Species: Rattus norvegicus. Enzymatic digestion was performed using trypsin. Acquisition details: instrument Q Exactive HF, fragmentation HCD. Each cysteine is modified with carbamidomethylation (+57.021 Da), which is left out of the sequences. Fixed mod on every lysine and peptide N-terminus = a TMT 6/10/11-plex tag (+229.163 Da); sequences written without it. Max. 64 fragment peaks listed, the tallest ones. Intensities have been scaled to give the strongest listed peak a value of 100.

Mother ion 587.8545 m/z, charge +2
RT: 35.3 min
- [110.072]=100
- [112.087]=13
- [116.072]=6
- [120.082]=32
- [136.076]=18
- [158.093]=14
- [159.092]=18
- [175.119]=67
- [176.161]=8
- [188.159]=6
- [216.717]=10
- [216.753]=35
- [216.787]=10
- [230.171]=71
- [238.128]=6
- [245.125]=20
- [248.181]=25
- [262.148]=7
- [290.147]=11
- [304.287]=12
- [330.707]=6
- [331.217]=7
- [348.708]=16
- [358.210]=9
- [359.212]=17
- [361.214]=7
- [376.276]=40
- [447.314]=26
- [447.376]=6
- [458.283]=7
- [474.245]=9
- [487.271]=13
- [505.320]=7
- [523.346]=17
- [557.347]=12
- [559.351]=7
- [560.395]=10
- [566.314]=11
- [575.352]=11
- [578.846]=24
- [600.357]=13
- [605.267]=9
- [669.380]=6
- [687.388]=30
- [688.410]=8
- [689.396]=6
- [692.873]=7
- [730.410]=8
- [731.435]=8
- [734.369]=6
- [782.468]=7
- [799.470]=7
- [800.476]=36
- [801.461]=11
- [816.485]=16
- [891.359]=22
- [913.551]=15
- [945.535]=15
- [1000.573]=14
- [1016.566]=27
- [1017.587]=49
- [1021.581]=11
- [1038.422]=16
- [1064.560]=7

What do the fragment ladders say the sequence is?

With m/z 587.8545 and charge 2+, the precursor has a neutral mass of 1173.694 Da.

y ladder as read from the C-terminus, with water plus a proton (19.018) as the base:
y1 175.119: +156.101 = R
y2 262.148: +87.029 = S
y? 575.352: +313.204 = residues not identified by this step
y? 816.485: +241.133 = a gap, perhaps L/I + Q
Remaining mass between the last y ion and MH+: 358.22 = E with the terminal +229.16

The b series goes from the N-terminus, and its starting value is a proton (1.007):
b1 359.212: +358.205 = E with the terminal +229.16
b2 487.271: +128.059 = Q
b3 600.357: +113.086 = L/I
b4 687.388: +87.031 = S
b5 800.476: +113.088 = L/I
b6 913.551: +113.075 = L/I
b7 1000.573: +87.022 = S
Going from the last b ion to the whole peptide (MH+ minus water): 156.12 = R

matched_peptide = EQLSLLSR; calculated_mass = 1173.692 Da. Telling L from I takes more than these masses.

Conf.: firm, 99%
Identified fragments: 230.17 = cleaved tag; 175.12 = y(1); 800.48 = b(5); 687.39 = b(4); 578.85 = parent-18(2+); 245.13 = y(2)-17; 359.21 = b(1); 816.49 = y(7); 913.55 = b(6); 1000.57 = b(7); 158.09 = y(1)-17; 112.09 = imm. R-17; 487.27 = b(2); 600.36 = b(3); 557.35 = y(5)-18; 575.35 = y(5); 358.21 = y(3)-17; 782.47 = b(5)-18; 331.22 = a(1); 262.15 = y(2); 799.47 = y(7)-17; 669.38 = b(4)-18